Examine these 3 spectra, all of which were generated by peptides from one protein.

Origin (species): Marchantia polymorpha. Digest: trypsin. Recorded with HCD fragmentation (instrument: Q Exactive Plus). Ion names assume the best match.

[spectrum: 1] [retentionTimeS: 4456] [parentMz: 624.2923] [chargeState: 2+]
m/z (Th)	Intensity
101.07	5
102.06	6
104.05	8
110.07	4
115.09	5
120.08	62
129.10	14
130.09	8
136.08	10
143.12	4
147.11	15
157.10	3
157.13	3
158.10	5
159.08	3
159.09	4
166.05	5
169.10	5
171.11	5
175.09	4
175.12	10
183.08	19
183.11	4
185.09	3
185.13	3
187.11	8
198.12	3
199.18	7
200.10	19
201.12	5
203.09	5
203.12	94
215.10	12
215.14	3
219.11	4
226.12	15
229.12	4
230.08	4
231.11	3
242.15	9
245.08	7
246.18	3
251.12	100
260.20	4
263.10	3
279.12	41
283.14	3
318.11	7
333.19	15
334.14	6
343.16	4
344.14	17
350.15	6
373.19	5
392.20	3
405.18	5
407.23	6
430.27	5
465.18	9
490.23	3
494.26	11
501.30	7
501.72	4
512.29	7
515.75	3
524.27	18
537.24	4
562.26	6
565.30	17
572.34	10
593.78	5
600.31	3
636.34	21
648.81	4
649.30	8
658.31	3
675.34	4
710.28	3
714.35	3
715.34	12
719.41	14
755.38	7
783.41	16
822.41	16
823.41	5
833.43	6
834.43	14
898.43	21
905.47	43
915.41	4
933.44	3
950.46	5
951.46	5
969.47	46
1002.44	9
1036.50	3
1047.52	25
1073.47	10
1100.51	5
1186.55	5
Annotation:
y1 147.11
y2 260.20
y3 407.23
y4 494.26
y5 565.30
y6 636.34
y7 783.41
y7++ 392.20
y8 898.43
y9 969.47
y10 1100.51
b2 279.12
b3 350.15
b4 465.18
y1-H2O 129.10
y1-NH3 130.09
y4-CH4SO 430.27
y5-CH4SO 501.30
y6-CH4SO 572.34
y7-CH4SO 719.41
y8-CH4SO 834.43
y9-CH4SO 905.47
y9-H2O 951.46
a2 251.12
int MAD 318.11
int ADF 334.14
int ADFA 405.18
M immonium 104.05
F immonium 120.08
Suggested sequence: FMADFAASM(+15.99)IK, 99%
Another precursor seems to contribute: AQPQFLNDWK (2+), giving b2 200.10, y2 333.19, y4 562.26, y5 675.34, y6 822.41, y8 1047.52

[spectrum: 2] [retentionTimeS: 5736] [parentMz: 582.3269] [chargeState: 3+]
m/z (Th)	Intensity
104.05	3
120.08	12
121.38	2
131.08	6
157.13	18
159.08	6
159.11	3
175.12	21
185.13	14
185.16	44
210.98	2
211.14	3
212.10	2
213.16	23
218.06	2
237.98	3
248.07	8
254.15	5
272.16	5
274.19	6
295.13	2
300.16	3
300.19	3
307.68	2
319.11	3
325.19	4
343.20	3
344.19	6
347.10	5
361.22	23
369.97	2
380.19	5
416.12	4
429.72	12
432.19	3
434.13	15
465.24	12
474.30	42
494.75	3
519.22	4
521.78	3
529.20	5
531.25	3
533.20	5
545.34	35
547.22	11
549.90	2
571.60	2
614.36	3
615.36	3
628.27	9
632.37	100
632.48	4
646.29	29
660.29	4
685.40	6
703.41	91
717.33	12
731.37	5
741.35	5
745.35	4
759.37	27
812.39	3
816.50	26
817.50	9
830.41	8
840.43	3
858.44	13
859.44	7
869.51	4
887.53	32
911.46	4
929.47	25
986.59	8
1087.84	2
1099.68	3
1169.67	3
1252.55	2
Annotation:
y1 175.12
y2 274.19
y3 361.22
y4 474.30
y5 545.34
y6 632.37
y7 703.41
y8 816.50
y9 887.53
y10 986.59
y11 1099.68
b2 213.16
b3 300.19
b5 531.25
b6 646.29
b7 759.37
b8 858.44
b9 929.47
y3-NH3 344.19
y6-H2O 614.36
y6-H2O++ 307.68
y7-H2O 685.40
y7-H2O++ 343.20
y9-H2O 869.51
b6-H2O 628.27
b7-H2O 741.35
b8-H2O 840.43
b9-H2O 911.46
a2 185.16
int AS-CO 131.08
int AL-CO 157.13
int AS 159.08
int AL 185.13
int SC(+57.02) 248.07
int LAS-H2O 254.15
int LAS 272.16
int ADI 300.16
int SC(+57.02)A 319.11
int C(+57.02)AD 347.10
int SC(+57.02)AD 434.13
Suggested sequence: IVSC(+57.02)ADIVALASAISVR, 99%

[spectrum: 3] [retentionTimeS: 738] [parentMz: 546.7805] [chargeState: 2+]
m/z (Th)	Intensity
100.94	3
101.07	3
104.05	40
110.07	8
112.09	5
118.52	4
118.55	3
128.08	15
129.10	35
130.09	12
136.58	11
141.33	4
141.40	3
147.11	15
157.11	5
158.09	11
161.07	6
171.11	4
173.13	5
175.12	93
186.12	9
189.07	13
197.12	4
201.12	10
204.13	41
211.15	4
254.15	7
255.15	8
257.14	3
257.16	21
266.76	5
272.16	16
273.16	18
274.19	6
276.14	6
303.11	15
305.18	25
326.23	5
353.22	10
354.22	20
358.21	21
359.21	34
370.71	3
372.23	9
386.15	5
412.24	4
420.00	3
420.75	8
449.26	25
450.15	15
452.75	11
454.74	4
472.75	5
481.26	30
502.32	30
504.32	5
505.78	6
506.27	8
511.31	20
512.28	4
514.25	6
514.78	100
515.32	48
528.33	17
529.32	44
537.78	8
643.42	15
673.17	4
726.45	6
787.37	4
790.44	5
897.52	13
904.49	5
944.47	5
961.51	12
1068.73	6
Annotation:
y1 147.11
y2 204.13
y3 305.18
y5 515.32
y6 643.42
y7 790.44
y8 904.49
y8++ 452.75
y9 961.51
y9++ 481.26
b2 189.07
b3 303.11
b4 450.15
y1-H2O 129.10
y1-NH3 130.09
y2-H2O 186.12
y7-CH4SO 726.45
y8-CH4SO++ 420.75
y9-CH4SO 897.52
y9-NH3 944.47
y9-CH4SO++ 449.26
y9-NH3++ 472.75
b4-CH4SO 386.15
a2 161.07
precursor-CH4SO++ 514.78
precursor-H2O++ 537.78
int LTG-H2O 254.15
int LTG 272.16
M immonium 104.05
Suggested sequence: MGNM(+15.99)KPLTGK, 99%

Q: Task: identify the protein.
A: Peroxidase (AXG93_2956s1340, A0A176WCB9).

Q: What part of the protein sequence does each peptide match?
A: IVSCADIVALASAISVR (125-141), FMADFAASMIK (300-310), MGNMKPLTGK (311-320).

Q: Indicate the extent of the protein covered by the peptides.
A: Residue count: 38 covered of 349 total (11%).